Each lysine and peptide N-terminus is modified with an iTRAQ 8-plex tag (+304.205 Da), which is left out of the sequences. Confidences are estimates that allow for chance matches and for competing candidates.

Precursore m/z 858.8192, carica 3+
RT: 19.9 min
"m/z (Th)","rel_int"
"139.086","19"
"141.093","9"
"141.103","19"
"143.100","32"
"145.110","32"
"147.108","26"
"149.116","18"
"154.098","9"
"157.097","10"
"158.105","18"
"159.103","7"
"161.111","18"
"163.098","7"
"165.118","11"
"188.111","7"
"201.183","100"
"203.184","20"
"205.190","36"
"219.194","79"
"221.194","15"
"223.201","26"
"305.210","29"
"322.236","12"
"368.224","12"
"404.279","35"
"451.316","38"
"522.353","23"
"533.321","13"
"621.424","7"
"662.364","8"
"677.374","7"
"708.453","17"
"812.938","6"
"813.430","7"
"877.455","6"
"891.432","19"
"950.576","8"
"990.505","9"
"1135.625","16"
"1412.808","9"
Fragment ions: 451.316 [y(1)], 522.353 [y(2)], 621.424 [y(3)], 708.453 [y(4)], 950.576 [y(6)], 404.279 [b(1)], 533.321 [b(2)], 662.364 [b(3)], 891.432 [b(5)], 990.505 [b(6)], 812.938 [b(9)++], 877.455 [b(10)++], 677.374 [KDE internal], 305.210 [whole tag]
Sequence: VEENDVSKDEISVAK (prob. 99%)
PTMs: only the fixed ones
Theoretical neutral mass: 2573.4316 Da
Mass error: +1.6 ppm
Explained intensity: 28%
Bonds covered: 11 of 14
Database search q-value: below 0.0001
From protein: Microtubule-associated protein 1Ab (A0A3Q1EYE7)
Residues: 1551-1565
Species: Acanthochromis polyacanthus
Observed mass: 2573.436 Da
Order not shown by the fragments: N4-D5, S7-D9

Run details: The origin of the sample is Acanthochromis polyacanthus. Experimental condition: material: whole brain; time: juvenile, 5 weeks old; extract: protein, tryptic peptides, SCX fractionated; mixed channels: control and elevated CO2 (short-term, long-term, inter-generational) for sensitive and tolerant parental phenotypes. Protease used: trypsin. The mass spectrometer used for acquisition was Q Exactive HF.